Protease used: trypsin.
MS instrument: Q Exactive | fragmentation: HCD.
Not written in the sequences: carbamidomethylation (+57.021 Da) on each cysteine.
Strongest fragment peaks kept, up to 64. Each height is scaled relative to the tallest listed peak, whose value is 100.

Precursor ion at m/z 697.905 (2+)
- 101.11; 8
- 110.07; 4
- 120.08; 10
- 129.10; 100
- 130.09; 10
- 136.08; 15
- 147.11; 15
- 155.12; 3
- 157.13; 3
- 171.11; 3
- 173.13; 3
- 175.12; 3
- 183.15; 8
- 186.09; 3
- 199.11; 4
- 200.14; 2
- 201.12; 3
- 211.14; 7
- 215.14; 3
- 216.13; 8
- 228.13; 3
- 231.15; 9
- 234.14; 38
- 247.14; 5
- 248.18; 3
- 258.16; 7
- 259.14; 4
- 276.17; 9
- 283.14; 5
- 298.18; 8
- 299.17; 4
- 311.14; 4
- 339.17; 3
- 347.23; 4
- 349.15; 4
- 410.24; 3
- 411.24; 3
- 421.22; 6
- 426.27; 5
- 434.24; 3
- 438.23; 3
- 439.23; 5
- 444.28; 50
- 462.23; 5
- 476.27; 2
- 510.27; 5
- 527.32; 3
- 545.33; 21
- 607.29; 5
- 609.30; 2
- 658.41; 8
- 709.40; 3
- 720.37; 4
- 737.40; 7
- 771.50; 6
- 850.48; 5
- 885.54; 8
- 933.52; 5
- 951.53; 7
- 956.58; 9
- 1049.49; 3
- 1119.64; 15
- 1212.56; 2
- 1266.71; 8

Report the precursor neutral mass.
The value is 1393.795 Da, the product of (m/z − 1.00728) and 2.

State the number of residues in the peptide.
Peptide length = 12 residues.

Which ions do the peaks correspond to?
[(129.10, "y1-H2O"), (444.28, "y4"), (234.14, "y2"), (545.33, "y5"), (1119.64, "y10"), (136.08, "immonium Y"), (147.11, "y1"), (120.08, "immonium F"), (130.09, "y1-NH3"), (276.17, "b2"), (956.58, "y9"), (216.13, "y2-H2O"), (183.15, "int. PL-CO"), (1266.71, "y11"), (885.54, "y8"), (658.41, "y6"), (298.18, "int. PLS"), (101.11, "a1"), (258.16, "b2-H2O"), (951.53, "b8"), (737.40, "b6"), (211.14, "int. PL"), (771.50, "y7"), (421.22, "b3-H2O"), (462.23, "int. YANL"), (439.23, "b3"), (933.52, "b8-H2O"), (283.14, "int. FY-CO"), (850.48, "b7"), (510.27, "b4"), (607.29, "b5-NH3"), (426.27, "y4-H2O"), (349.15, "int. YAN"), (259.14, "b2-NH3"), (720.37, "b6-NH3"), (311.14, "int. FY"), (199.11, "int. TP"), (299.17, "int. ANL"), (347.23, "y3"), (215.14, "int. IT"), (527.32, "y5-H2O"), (201.12, "int. LS"), (411.24, "a3"), (171.11, "int. TP-CO"), (248.18, "a2"), (186.09, "int. AN"), (173.13, "int. LS-CO"), (228.13, "int. NL"), (709.40, "a6"), (476.27, "b8++"), (200.14, "int. NL-CO")]

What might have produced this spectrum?
* KFYANLITPLSK - 99%

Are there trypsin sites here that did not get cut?
1, on the C-terminal side of K1.

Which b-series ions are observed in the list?
b2, b3, b4, b6, b7 and b8.

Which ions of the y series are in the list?
y1, y2, y3, y4, y5, y6, y7, y8, y9, y10 and y11.